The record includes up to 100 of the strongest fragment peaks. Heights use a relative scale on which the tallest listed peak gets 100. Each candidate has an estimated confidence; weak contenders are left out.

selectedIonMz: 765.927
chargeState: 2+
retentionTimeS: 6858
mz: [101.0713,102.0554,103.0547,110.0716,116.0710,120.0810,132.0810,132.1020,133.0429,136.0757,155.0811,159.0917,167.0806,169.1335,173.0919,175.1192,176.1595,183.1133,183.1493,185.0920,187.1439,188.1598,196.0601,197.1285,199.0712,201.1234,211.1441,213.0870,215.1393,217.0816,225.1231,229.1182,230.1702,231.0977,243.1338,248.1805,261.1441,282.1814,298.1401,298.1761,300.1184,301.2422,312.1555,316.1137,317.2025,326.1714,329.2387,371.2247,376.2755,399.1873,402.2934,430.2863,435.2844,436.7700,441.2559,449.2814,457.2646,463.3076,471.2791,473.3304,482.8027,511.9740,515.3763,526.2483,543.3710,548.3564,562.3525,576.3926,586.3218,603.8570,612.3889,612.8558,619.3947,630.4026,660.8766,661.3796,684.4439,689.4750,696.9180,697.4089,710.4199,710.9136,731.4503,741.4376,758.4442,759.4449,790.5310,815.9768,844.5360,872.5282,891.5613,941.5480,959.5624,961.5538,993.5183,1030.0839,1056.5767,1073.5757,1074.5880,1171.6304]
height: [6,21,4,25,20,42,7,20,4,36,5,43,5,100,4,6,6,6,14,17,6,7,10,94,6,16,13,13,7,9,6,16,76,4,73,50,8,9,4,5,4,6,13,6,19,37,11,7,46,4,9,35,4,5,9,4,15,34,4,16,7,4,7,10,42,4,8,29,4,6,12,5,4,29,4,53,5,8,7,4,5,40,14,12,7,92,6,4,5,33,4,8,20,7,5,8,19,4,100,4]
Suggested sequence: [+229.1629]-SLLSELSDPVEL [99%]
Mods: a TMT 6/10/11-plex tag on the N-terminus
Matched intensity: 41%
Species: Bos taurus
Specificity: one end was not made by the enzyme
Identified fragments:
132.10  y1
261.14  y2
457.26  y4
317.20  b1
430.29  b2
543.37  b3
630.40  b4
759.44  b5
872.53  b6
959.56  b7
1074.59  b8
1171.63  b9
243.13  y2-H2O
612.39  b4-H2O
741.44  b5-H2O
941.55  b7-H2O
1056.58  b8-H2O
402.29  a2
515.38  a3
731.45  a5
844.54  a6
300.12  internal SDP
312.16  internal DPV
326.17  internal PVE
399.19  internal SDPV
102.06  E immonium
230.17  tag ion

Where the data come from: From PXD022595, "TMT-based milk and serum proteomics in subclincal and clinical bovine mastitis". Material from Bos taurus was analysed. The sample: material: serum. Protease for the digest: trypsin. Run on Q Exactive.